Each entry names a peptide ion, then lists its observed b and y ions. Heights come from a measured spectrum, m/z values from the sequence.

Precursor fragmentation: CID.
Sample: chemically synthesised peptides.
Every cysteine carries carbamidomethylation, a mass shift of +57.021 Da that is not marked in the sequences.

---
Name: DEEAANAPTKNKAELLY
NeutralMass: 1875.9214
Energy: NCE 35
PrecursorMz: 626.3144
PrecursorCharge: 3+
mz: [848.431, 816.933, 752.412, 716.893, 608.329, 245.077, 791.889, 445.157, 374.119, 681.375, 701.274, 735.347, 182.081, 588.835, 571.260, 850.467, 295.165, 736.424, 537.292, 516.194, 540.308, 514.238, 881.455, 408.249, 978.562, 635.307, 630.237, 899.374, 1027.469, 1141.512, 1269.607, 1079.609]
relInt: [100, 89, 49, 29, 11, 11, 10, 6, 6, 5, 5, 5, 5, 4, 3, 3, 3, 3, 2, 2, 1, 1, 1, 1, 1, 1, 1, 1, 1, 1, 1, 1]
ion: ["b16^2+", "y15^2+", "y14^2+", "y13^2+", "y5", "b2", "b15^2+", "b4", "b3", "y12^2+", "b7", "b14^2+", "y1", "y10^2+", "b11^2+", "y7", "y2", "y6", "y4", "b5", "y9^2+", "b10^2+", "y16^2+", "y3", "y8", "b12^2+", "b6", "b9", "b10", "b11", "b12", "y9"]

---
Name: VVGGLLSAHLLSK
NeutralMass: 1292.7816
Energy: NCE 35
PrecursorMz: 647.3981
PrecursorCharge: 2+
mz: [548.330, 755.441, 868.525, 1095.652, 597.372, 597.864, 1060.651, 668.409, 539.355, 460.313, 947.567, 426.271, 834.483, 347.229, 234.145, 981.609, 434.766, 1147.683, 519.819, 1038.631, 313.187, 199.144, 626.387, 697.424, 491.308, 474.287, 574.345, 256.166, 1194.720, 378.224]
relInt: [100, 60, 54, 39, 29, 29, 18, 17, 14, 10, 10, 9, 8, 8, 7, 6, 6, 5, 4, 4, 4, 4, 2, 2, 2, 1, 1, 1, 1, 1]
ion: ["y11^2+", "y7", "y8", "y11", "y5", "y12^2+", "b11", "y6", "b6", "y4", "b10", "b5", "b9", "y3", "y2", "y9", "y8^2+", "b12", "y10^2+", "y10", "b4", "b2", "b7", "b8", "y9^2+", "b10^2+", "b12^2+", "b3", "y12", "y7^2+"]

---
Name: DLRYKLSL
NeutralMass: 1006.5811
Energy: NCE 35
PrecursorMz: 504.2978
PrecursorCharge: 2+
mz: [446.784, 438.751, 789.462, 676.378, 219.134, 395.235, 390.242, 385.219, 548.283, 332.218, 623.376, 779.477, 460.313, 229.118, 876.494, 338.692]
relInt: [100, 16, 12, 10, 9, 7, 4, 3, 2, 1, 1, 1, 1, 1, 1, 1]
ion: ["y7^2+", "b7^2+", "b6", "b5", "y2", "b6^2+", "y6^2+", "b3", "b4", "y3", "y5", "y6", "y4", "b2", "b7", "b5^2+"]

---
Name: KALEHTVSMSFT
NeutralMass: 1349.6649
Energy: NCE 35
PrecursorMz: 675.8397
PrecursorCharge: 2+
mz: [616.311, 542.776, 779.441, 997.514, 1084.546, 579.325, 866.473, 499.260, 572.238, 909.413, 267.134, 442.266, 485.206, 772.355, 1222.577, 354.166, 1038.456, 519.732, 1151.540, 1231.614, 576.274, 433.740, 611.792, 313.223, 390.224, 680.373, 455.210, 200.139]
relInt: [100, 31, 29, 20, 14, 9, 8, 8, 8, 6, 6, 3, 3, 3, 3, 2, 2, 2, 1, 1, 1, 1, 1, 1, 1, 1, 1, 1]
ion: ["b11^2+", "b10^2+", "b7", "b9", "b10", "b5", "b8", "b9^2+", "y5", "y8", "y2", "b4", "y4", "y7", "y11", "y3", "y9", "y9^2+", "y10", "b11", "y10^2+", "b8^2+", "y11^2+", "b3", "b7^2+", "b6", "y8^2+", "b2"]

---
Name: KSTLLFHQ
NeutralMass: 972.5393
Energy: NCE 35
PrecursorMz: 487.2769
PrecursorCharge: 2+
mz: [845.452, 827.477, 657.372, 431.204, 758.420, 544.288, 423.229, 690.419, 284.135, 414.242, 147.076, 543.350, 430.266, 216.134, 329.190, 317.182, 379.713, 272.179, 272.648]
relInt: [100, 90, 65, 38, 33, 33, 29, 28, 28, 26, 22, 19, 11, 7, 4, 2, 2, 1, 1]
ion: ["y7", "b7", "y5", "y3", "y6", "y4", "y7^2+", "b6", "y2", "b7^2+", "y1", "b5", "b4", "b2", "y5^2+", "b3", "y6^2+", "b5^2+", "y4^2+"]

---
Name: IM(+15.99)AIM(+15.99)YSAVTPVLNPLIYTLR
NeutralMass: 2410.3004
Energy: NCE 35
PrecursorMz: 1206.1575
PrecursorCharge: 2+
mz: [1298.783, 1399.831, 1498.899, 875.535, 1012.484, 989.578, 1113.532, 1569.936, 1656.968, 552.314, 1102.662, 913.416, 1536.780, 1820.032, 1422.737, 1967.067, 1860.001, 665.398, 755.347, 1309.653, 842.379, 785.472, 778.482, 592.283, 389.251, 445.248, 1746.917, 601.369, 700.419, 1040.579, 1149.615, 749.953, 1633.833, 1076.098, 910.519, 1210.585]
relInt: [100, 87, 22, 22, 21, 17, 16, 11, 10, 10, 10, 6, 5, 5, 4, 4, 4, 3, 3, 2, 2, 1, 1, 1, 1, 1, 1, 1, 1, 1, 1, 1, 1, 1, 1, 1]
ion: ["y11", "y12", "y13", "y7", "b9", "y8", "b10", "y14", "y15", "y4", "y9", "b8", "b14", "y16", "b13", "y17", "b17", "y5", "b6", "b12", "b7", "y14^2+", "y6", "b5", "y3", "b4", "b16", "y10^2+", "y12^2+", "y18^2+", "y20^2+", "y13^2+", "b15", "y19^2+", "y16^2+", "b11"]

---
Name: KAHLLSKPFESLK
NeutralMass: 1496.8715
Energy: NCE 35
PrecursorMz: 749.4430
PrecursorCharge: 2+
mz: [649.877, 650.398, 685.396, 1048.604, 935.520, 720.393, 676.390, 563.366, 1161.688, 778.493, 848.488, 450.282, 1151.657, 347.229, 337.198, 619.848, 581.348, 1298.747, 1022.615, 1238.689, 476.271, 576.332, 1351.773, 1369.784, 623.340, 438.277, 511.811, 468.263, 360.700, 260.197, 875.546]
relInt: [100, 100, 82, 64, 59, 57, 43, 39, 28, 25, 20, 19, 16, 12, 7, 7, 6, 5, 5, 5, 4, 4, 4, 4, 3, 2, 2, 1, 1, 1, 1]
ion: ["y11^2+", "b6", "y12^2+", "y9", "y8", "y6", "b12^2+", "b5", "y10", "b7", "y7", "b4", "b10", "y3", "b3", "b11^2+", "y10^2+", "y11", "b9", "b11", "y4", "b10^2+", "b12", "y12", "y5", "b8^2+", "b9^2+", "y8^2+", "y6^2+", "y2", "b8"]

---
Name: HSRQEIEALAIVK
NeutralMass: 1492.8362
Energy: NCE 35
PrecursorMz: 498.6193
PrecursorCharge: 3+
mz: [568.296, 678.896, 624.838, 674.373, 532.778, 476.236, 614.424, 743.466, 376.196, 638.300, 440.717, 319.654, 246.181, 635.380, 430.302, 543.386, 147.113, 372.237, 359.265, 856.550, 381.199, 1135.585, 751.385, 255.133, 225.098, 509.258, 880.427, 191.103, 951.464, 1248.670, 272.197, 557.329, 428.779, 1113.651]
relInt: [100, 36, 36, 30, 28, 22, 20, 18, 16, 16, 14, 14, 10, 9, 9, 8, 6, 5, 4, 4, 4, 2, 2, 2, 2, 1, 1, 1, 1, 1, 1, 1, 1, 1]
ion: ["b10^2+", "y12^2+", "b11^2+", "b12^2+", "b9^2+", "b8^2+", "y6", "y7", "b6^2+", "b5", "b7^2+", "b5^2+", "y2", "y11^2+", "y4", "y5", "y1", "y7^2+", "y3", "y8", "b3", "b10", "b6", "b4^2+", "b2", "b4", "b7", "b3^2+", "b8", "b11", "y5^2+", "y10^2+", "y8^2+", "y10"]

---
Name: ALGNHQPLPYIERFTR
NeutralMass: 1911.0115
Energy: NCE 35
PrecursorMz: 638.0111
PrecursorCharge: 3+
mz: [646.362, 621.310, 710.391, 778.920, 864.452, 541.293, 493.252, 597.835, 546.285, 835.942, 579.336, 745.399, 831.447, 869.457, 492.767, 821.463, 423.235, 718.363, 667.349, 290.172, 311.159, 247.130, 920.995, 411.235, 242.150, 984.526, 416.227, 708.379, 276.167, 1081.579, 356.193, 464.754, 928.500, 185.128, 212.121, 1333.690, 354.693, 1091.563, 1291.716, 1204.647, 1194.663]
relInt: [100, 47, 44, 35, 23, 22, 14, 13, 10, 9, 8, 8, 8, 7, 6, 5, 5, 5, 5, 4, 4, 3, 3, 3, 3, 2, 2, 2, 2, 2, 2, 2, 1, 1, 1, 1, 1, 1, 1, 1, 1]
ion: ["y10^2+", "b6", "y11^2+", "y12^2+", "y14^2+", "y8^2+", "b5", "y9^2+", "b10^2+", "y13^2+", "y4", "b13^2+", "b8", "b15^2+", "y7^2+", "y6", "y3", "b7", "b12^2+", "y4^2+", "b6^2+", "b5^2+", "y15^2+", "y6^2+", "b3", "y7", "b8^2+", "y5", "y2", "y8", "b4", "b9^2+", "b9", "b2", "y3^2+", "b12", "y5^2+", "b10", "y10", "b11", "y9"]